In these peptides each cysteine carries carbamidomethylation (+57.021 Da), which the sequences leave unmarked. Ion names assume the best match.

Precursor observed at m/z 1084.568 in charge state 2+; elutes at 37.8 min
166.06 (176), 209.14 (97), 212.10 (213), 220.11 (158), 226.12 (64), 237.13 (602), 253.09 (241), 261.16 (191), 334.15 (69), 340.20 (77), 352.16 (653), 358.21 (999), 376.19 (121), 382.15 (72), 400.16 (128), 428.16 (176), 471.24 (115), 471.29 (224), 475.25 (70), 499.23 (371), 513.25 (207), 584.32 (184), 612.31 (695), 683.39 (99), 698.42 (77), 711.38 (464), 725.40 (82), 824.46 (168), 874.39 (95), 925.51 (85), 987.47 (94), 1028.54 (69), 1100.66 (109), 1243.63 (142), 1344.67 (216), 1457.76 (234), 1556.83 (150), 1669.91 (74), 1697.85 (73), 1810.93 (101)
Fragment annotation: 261.16 y2 +NK, 358.21 y3 +P, 471.29 y4 +L, 698.42 y6 +NL, 1028.54 y9 +SNE, 1243.63 y11 +SQ, 1344.67 y12 +T, 1457.76 y13 +L, 1556.83 y14 +V, 1669.91 y15 +L, 237.13 b2 +VH, 352.16 b3 +D, 499.23 b4 +F, 612.31 b5 +L, 711.38 b6 +V, 824.46 b7 +L, 925.51 b8 +T, 1697.85 b15, 1810.93 b16 +L, 340.20 y3-H2O, 334.15 b3-H2O, 209.14 a2, 471.24 a4, 584.32 a5, 683.39 a6, 212.10 int(PN), 253.09 int(HD), 376.19 int(DFL), 400.16 int(HDF), 475.25 int(DFLV), 513.25 int(HDFL)
Matches:
1. VHDFLVLTSQSNENLLPNK - 99%
Formula: C96H154N26O31
Bonds covered: 12 of 18
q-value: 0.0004
Protein match: High molecular weight rhoptry protein 2 (RhopH2, C0H571)
Location: 170-188
Observed mass: 2167.121 Da

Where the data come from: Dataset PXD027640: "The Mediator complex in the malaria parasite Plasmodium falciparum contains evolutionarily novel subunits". The biological material was derived from Plasmodium falciparum 3D7. Experimental condition: strain: 3D7; genotype: PfMed31 HA-tagged; treatment: bait: PfMed31-HA. Proteolytic enzyme: trypsin. Spectra from Q Exactive.